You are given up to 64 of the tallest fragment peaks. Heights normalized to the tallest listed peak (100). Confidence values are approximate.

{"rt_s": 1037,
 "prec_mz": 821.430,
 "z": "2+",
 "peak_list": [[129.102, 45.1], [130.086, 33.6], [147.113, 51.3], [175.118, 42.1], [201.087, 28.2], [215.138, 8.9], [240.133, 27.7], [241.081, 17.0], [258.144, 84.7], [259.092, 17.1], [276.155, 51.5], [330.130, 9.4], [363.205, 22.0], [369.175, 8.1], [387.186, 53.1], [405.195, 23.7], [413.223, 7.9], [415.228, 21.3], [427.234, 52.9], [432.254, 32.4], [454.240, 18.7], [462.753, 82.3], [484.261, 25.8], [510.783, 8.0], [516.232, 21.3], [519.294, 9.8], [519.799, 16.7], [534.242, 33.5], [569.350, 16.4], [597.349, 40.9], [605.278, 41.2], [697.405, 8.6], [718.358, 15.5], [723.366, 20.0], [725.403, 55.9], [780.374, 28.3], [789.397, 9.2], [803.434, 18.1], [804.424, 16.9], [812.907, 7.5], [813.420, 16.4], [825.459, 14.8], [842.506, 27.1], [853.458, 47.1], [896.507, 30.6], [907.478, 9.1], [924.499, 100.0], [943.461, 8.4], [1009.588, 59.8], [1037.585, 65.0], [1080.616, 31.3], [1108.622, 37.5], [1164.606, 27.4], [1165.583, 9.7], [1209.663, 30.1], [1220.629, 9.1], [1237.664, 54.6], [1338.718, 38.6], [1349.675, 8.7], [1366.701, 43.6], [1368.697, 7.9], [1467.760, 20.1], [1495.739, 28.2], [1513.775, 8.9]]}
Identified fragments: y1 at 147.11; y2 at 276.16; y3 at 405.20; y4 at 534.24; y5 at 605.28; y6 at 718.36; y7 at 789.40; b3 at 413.22; b4 at 484.26; b5 at 597.35; b6 at 725.40; b7 at 853.46; b7 2+ at 427.23; b8 at 924.50; b8 2+ at 462.75; b9 at 1037.59; b9 2+ at 519.29; b10 at 1108.62; b11 at 1237.66; b12 at 1366.70; b13 at 1495.74; y1-H2O at 129.10; y1-NH3 at 130.09; y2-H2O at 258.14; y3-H2O at 387.19; y4-H2O at 516.23; y13-H2O at 1467.76; b8-NH3 at 907.48; b8-NH3 2+ at 454.24; b9-NH3 2+ at 510.78; b11-NH3 at 1220.63; b12-NH3 at 1349.68; a5 at 569.35; a6 at 697.41; a8 at 896.51; a9 at 1009.59; a11 at 1209.66; a12 at 1338.72; prec-NH3 2+ at 812.91; internal AE at 201.09; internal EE-H2O at 241.08; internal EE at 259.09; internal AEE at 330.13
Matches: {"RQQALQQALAEEEK": 0.99}
PTMs: none
Theoretical neutral mass: 1640.8482 Da
Cleavages seen: 11 of 13
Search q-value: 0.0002
Residues the ladder does not order: R1-Q3

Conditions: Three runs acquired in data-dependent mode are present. Digested with trypsin. Fragmentation was done with HCD.